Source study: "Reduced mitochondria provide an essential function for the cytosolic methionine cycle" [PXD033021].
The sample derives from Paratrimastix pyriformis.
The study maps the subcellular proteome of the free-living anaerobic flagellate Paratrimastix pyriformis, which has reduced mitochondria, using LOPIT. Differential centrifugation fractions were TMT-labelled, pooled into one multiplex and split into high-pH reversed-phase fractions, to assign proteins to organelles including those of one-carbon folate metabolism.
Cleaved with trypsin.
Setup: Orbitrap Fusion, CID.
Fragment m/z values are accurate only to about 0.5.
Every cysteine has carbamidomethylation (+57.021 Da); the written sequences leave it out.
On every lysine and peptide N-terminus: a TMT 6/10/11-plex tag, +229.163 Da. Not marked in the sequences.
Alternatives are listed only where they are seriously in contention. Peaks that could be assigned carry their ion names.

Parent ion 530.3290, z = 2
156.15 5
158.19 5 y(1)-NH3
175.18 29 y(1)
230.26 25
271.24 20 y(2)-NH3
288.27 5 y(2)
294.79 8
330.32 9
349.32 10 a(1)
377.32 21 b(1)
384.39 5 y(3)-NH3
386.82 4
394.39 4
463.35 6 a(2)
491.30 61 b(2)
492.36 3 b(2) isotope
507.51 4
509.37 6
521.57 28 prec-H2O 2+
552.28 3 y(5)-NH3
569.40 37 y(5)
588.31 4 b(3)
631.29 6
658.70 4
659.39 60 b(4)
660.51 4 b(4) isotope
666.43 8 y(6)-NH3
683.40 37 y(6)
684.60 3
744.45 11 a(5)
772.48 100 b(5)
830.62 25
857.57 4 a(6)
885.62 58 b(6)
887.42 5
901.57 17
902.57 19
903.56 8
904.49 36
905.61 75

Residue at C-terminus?
R, arginine.

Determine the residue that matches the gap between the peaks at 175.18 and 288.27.
The residue mass of leucine or isoleucine (L/I) is 113.08, which matches the gap of 113.09.

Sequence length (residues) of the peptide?
It has 7 residues.

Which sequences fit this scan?
FNPAILR
Probability correct: 95%

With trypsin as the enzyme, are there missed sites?
It has none.

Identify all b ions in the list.
b1, b2, b3, b4, b5 and b6.

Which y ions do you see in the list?
y1, y2, y5 and y6.

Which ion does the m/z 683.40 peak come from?
At m/z 683.40 the ion is y(6), which denotes the last 6 residues (NPAILR), charge 1+.